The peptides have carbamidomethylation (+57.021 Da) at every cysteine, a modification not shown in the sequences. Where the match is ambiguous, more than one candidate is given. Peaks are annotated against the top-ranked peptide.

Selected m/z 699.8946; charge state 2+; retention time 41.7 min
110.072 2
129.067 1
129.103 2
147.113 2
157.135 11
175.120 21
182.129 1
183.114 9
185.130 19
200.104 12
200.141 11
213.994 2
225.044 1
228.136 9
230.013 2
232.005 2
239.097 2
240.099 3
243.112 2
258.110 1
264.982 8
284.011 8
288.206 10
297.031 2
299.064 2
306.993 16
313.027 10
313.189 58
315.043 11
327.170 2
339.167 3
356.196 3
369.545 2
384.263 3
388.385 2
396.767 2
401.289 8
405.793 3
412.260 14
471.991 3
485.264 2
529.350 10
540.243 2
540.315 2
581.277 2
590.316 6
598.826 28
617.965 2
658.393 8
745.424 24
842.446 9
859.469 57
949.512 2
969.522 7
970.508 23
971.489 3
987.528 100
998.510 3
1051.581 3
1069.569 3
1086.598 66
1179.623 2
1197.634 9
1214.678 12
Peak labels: 175.120 y1 +R, 288.206 y2 +L, 401.289 y3 +L, 529.350 y4 +Q, 658.393 y5 +E, 745.424 y6 +S, 859.469 y7 +N, 987.528 y8 +Q, 1086.598 y9 +V, 185.130 b2 +LA, 313.189 b3 +Q, 412.260 b4 +V, 540.315 b5 +Q, 384.263 y3-NH3, 842.446 y7-NH3, 969.522 y8-H2O, 970.508 y8-NH3, 485.264 y8-H2O^2+, 1069.569 y9-NH3, 1197.634 y10-NH3, 598.826 y10-H2O^2+, 157.135 a2, 200.104 int AQ, 200.141 int QV-CO, 228.136 int QV, 240.099 int EQ-H2O, 243.112 int QN, 258.110 int EQ, 356.196 int QVQ
Plausible peptides:
  LAQVQNSEQLLR 99%
Error: +8.6 ppm | Bonds covered: 10 of 11 | Precursor neutral mass: 1397.775 Da | Residues whose order the peaks leave open: L1-A2

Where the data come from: The biological source of the sample is Homo sapiens. Frag. method: HCD.